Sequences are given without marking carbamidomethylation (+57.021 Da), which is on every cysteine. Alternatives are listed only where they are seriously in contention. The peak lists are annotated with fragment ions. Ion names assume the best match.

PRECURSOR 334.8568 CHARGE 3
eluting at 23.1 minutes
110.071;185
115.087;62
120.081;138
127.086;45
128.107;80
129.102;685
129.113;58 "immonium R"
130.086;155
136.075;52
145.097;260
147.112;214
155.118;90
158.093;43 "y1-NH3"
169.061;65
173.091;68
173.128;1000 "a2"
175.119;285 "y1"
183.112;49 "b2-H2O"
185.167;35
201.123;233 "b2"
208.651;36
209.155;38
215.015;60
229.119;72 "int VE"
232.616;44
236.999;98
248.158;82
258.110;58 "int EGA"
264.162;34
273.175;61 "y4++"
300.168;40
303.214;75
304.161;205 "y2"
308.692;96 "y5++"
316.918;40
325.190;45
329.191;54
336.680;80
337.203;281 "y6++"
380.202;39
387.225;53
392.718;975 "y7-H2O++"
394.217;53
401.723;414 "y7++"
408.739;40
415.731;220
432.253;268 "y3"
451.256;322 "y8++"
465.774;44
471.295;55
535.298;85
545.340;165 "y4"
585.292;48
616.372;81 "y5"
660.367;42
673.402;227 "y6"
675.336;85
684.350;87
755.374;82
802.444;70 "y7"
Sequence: TVEGALKER (99%)
Molecular formula: C42H75N13O15 | Theoretical neutral mass: 1001.5506 Da | Precursor error: -2.0 ppm | Share of listed intensity explained: 57% | Bond coverage: 8 of 8 | Observed mass: 1001.549 Da

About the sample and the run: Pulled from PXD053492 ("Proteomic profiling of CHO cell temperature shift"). Sample origin: Cricetulus griseus. Recorded for this sample: strain: CHO-K1 (monoclonal antibody producing); material: cells; medium: SFM-II; treatment: 37 °C (no shift). The digest was prepared with trypsin. Fragmentation: HCD; instrument: Orbitrap Eclipse.